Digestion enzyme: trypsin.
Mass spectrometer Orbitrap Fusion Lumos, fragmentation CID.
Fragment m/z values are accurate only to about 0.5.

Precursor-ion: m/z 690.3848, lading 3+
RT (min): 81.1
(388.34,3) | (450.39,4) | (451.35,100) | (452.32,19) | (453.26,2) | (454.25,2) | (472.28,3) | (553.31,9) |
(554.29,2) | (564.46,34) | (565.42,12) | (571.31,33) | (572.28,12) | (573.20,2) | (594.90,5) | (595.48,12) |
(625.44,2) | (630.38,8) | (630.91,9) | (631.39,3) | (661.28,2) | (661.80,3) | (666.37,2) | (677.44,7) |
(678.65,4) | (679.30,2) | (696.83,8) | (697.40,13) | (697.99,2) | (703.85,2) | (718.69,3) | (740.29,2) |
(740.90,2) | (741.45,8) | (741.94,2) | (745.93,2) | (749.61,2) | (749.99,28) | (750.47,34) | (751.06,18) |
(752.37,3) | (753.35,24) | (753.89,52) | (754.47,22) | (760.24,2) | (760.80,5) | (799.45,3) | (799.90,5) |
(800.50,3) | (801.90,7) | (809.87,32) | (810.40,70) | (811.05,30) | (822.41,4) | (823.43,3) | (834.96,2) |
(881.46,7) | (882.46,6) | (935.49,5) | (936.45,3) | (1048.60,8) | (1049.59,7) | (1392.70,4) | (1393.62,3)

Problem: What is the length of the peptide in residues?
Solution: Number of residues: 18.

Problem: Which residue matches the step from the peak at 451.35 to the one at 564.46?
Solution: A gap of 113.11 fits leucine or isoleucine (L/I), residue mass 113.08.

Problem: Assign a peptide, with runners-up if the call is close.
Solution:
- EEAAAVPAAAPDDLALLK[+304.2071] (99%)

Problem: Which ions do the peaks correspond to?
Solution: 451.35 -> y1 | 452.32 -> y1 isotope | 454.25 -> b5-H2O | 472.28 -> b5 | 553.31 -> b6-H2O | 554.29 -> b6-H2O isotope | 564.46 -> y2 | 565.42 -> y2 isotope | 571.31 -> b6 | 572.28 -> b6 isotope | 594.90 -> y8^2 | 630.38 -> y9^2 | 661.28 -> b14^2 | 677.44 -> y3 | 696.83 -> b15^2 | 749.99 -> y12^2 | 753.35 -> b16^2 | 799.45 -> y13^2 | 809.87 -> b17^2 | 810.40 -> b9 | 881.46 -> b10 | 1392.70 -> b15 | 1393.62 -> b15 isotope

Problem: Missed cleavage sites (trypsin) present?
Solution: Count: 0.